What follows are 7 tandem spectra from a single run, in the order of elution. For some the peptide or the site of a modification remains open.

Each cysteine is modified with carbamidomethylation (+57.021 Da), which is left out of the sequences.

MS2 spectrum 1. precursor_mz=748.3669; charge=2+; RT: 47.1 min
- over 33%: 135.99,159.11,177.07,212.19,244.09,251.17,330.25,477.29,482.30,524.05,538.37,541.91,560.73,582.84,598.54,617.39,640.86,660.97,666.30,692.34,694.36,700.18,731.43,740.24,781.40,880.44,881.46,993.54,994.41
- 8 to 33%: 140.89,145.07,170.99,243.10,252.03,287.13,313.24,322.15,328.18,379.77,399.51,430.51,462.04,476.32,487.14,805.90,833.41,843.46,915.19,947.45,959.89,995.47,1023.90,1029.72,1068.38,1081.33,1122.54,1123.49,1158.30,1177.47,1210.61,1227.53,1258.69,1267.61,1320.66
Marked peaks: {"imm(Y)": 135.99, "b2+": 159.11, "y2+": 177.07, "b4+": 287.13, "y3-H2O+": 322.15, "y5+": 538.37, "y6+": 666.30, "y7+": 781.40, "y8+": 880.44, "y9+": 993.54, "y10+": 1122.54, "y13-NH3+": 1320.66}
Likeliest peptide: ASAGSELVDKPTYSA
Conf.: almost certain
Molecular formula: C64H102N16O25
Mass error: -0.6 ppm
Peptide ends: one end was not made by the enzyme

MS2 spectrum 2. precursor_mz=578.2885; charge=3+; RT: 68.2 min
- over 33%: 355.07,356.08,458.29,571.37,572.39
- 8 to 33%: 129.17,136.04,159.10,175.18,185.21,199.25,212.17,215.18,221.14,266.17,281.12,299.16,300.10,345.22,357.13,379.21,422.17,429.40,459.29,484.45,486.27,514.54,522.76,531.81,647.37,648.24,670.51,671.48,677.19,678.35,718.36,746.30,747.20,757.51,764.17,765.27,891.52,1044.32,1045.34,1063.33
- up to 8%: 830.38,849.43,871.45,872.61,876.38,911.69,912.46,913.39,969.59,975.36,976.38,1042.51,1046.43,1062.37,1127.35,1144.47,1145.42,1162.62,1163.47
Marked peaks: {"imm(Y)": 136.04, "y1+": 175.18, "y3+": 345.22, "y7++": 379.21, "b7-H2O++": 422.17, "y4+": 458.29, "y4+ iso1": 459.29, "b9-H2O++": 522.76, "b9++": 531.81, "y5+": 571.37, "y6+": 670.51, "b5+": 677.19, "b6-H2O+": 746.30, "y7+": 757.51, "b6+": 764.17, "b6+ iso1": 765.27, "y8+": 871.45, "b8+": 975.36, "b9+": 1062.37, "b10-NH3+": 1144.47, "b10-NH3+ iso1": 1145.42}
Likeliest peptide: DTHCYSPNSVLIVAR isolated at M+1
Conf.: almost certain
Molecular formula: C74H118N22O24S

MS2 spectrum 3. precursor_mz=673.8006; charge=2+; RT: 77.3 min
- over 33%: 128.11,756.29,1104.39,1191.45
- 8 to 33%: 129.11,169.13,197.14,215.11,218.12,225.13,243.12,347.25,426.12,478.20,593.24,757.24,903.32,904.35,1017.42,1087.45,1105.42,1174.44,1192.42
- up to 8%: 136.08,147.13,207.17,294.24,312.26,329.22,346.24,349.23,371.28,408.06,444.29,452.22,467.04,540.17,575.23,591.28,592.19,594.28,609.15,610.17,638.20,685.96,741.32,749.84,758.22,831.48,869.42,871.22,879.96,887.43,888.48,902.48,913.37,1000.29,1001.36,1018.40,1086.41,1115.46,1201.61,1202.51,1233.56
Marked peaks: {"a1+": 128.11, "imm(Y)": 136.08, "y1+": 147.13, "a2+": 215.11, "y2+": 218.12, "b2-H2O+": 225.13, "b2+": 243.12, "b3-H2O+": 312.26, "y3-H2O+": 329.22, "y3+": 347.25, "b4-H2O+": 426.12, "b4+": 444.29, "y7++": 452.22, "y4+": 478.20, "y5-H2O+": 575.23, "b5+": 591.28, "y5+": 593.24, "y5+ iso1": 594.28, "y6+": 756.29, "y6+ iso1": 757.24, "b7+": 869.42, "y7+": 903.32, "y7+ iso1": 904.35, "y8+": 1017.42, "y8+ iso1": 1018.40, "y9-H2O+": 1086.41, "y9-NH3+": 1087.45, "y9+": 1104.39, "y9+ iso1": 1105.42, "y10-NH3+": 1174.44, "y10+": 1191.45, "y10+ iso1": 1192.42}
Likeliest peptide: (ac)-LSSNFYDMEAK
Conf.: more likely than not

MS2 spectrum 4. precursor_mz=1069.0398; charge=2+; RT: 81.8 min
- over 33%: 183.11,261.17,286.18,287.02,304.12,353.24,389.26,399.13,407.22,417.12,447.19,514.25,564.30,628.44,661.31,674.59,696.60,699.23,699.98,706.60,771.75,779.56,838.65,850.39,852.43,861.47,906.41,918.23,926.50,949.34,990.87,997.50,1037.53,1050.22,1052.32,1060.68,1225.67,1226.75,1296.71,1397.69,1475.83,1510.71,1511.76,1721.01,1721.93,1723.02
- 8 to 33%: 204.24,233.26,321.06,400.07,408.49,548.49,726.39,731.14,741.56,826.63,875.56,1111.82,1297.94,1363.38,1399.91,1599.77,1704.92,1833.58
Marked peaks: {"y2+": 261.17, "b2-H2O+": 286.18, "b2+": 304.12, "a3+": 389.26, "b3-H2O+": 399.13, "b3+": 417.12, "y4+": 447.19, "b4+": 514.25, "y5+": 548.49, "y6+": 661.31, "y8+": 926.50, "y10+": 1111.82, "y11+": 1225.67, "y11+ iso1": 1226.75, "y12+": 1296.71, "y13+": 1397.69, "y14+": 1510.71, "y16+": 1721.01}
Likeliest peptide: (ac)-M(ox)NLPILTANANHQLTADNK
Conf.: more likely than not

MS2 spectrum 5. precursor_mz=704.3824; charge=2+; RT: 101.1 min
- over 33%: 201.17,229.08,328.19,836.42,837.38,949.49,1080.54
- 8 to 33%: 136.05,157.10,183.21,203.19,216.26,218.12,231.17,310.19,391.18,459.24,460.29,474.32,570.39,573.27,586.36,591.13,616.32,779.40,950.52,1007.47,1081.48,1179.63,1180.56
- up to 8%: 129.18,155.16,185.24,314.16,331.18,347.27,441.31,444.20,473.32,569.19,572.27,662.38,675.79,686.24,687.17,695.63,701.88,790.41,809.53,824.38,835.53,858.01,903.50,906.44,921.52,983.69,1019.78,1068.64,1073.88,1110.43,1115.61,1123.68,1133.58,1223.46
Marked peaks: {"imm(Y)": 136.05, "a2+": 201.17, "y2+": 218.12, "b2+": 229.08, "b3-H2O+": 310.19, "y3-NH3+": 314.16, "b3+": 328.19, "y3+": 331.18, "b4-H2O+": 441.31, "y4+": 444.20, "b4+": 459.24, "b5+": 572.27, "y6+": 616.32, "y7+": 779.40, "y8+": 836.42, "y8+ iso1": 837.38, "y9+": 949.49, "y9+ iso1": 950.52, "y10+": 1080.54, "y10+ iso1": 1081.48, "y11+": 1179.63, "y11+ iso1": 1180.56}
Likeliest peptide: EVVMLGYGS(fo)LIAK
Conf.: highly likely
Molecular formula: C64H106N14O19S
Mass error: +1.6 ppm

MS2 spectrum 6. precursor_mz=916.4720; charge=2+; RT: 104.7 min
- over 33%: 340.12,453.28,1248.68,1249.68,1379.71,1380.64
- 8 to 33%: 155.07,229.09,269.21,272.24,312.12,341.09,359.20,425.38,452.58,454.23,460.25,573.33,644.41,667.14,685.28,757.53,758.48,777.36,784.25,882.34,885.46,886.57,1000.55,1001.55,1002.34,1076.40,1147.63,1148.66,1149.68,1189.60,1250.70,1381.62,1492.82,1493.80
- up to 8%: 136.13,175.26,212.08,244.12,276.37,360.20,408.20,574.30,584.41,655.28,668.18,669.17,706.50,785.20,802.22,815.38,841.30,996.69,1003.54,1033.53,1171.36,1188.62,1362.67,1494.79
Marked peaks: {"b2+": 155.07, "y1+": 175.26, "b3+": 212.08, "y2+": 272.24, "a4+": 312.12, "b4+": 340.12, "y3+": 359.20, "y3+ iso1": 360.20, "b5+": 453.28, "b5+ iso1": 454.23, "y4+": 460.25, "y5+": 573.33, "b6+": 584.41, "y6+": 644.41, "b7+": 685.28, "y7+": 757.53, "y7+ iso1": 758.48, "b8-NH3+": 815.38, "y8+": 885.46, "y9+": 1000.55, "y10+": 1147.63, "b11+": 1188.62, "y11+": 1248.68, "y12-NH3+": 1362.67, "y12+": 1379.71, "y13+": 1492.82, "y13+ iso1": 1493.80}
Likeliest peptide: (+26)-AGGQIMTFDQLALTSPR
Conf.: highly likely
Mass error: -0.2 ppm

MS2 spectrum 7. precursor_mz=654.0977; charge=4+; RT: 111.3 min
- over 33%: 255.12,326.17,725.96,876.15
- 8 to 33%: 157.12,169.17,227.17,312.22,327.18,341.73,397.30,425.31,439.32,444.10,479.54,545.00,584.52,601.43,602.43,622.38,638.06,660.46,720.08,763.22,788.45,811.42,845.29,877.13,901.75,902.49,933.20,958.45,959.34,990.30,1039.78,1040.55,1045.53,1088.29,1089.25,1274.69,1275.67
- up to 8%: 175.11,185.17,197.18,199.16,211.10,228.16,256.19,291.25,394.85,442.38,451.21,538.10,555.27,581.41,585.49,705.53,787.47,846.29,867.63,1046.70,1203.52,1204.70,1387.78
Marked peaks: {"y1-H2O+": 157.12, "y1+": 175.11, "a2+": 227.17, "b2+": 255.12, "y5++": 291.25, "b3+": 326.17, "y6++": 341.73, "b4+": 439.32, "y4+": 444.10, "y5+": 581.41, "y16+++": 584.52, "y17+++": 622.38, "y12++": 638.06, "y18+++": 660.46, "y20+++": 725.96, "y14++": 763.22, "y7+": 811.42, "y16++": 876.15, "y8+": 958.45, "y18++": 990.30, "y19++": 1039.78, "y9+": 1045.53, "y9+ iso1": 1046.70, "y20++": 1088.29, "y11+": 1203.52, "y11+ iso1": 1204.70, "y12+": 1274.69, "y13+": 1387.78}
Likeliest peptide: (+26)-VEALPVDLPEHIASASFETHAVVR
Conf.: more likely than not

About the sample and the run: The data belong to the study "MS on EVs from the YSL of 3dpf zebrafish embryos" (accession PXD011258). The sample was taken from Danio rerio. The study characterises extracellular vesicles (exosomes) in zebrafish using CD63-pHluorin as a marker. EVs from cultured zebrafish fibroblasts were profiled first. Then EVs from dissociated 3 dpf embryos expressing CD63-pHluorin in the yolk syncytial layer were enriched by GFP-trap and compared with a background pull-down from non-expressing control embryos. The protease used was trypsin. Instrument: LTQ Orbitrap; fragmentation: HCD. Fragment masses are of low resolution, good to about 0.5 m/z.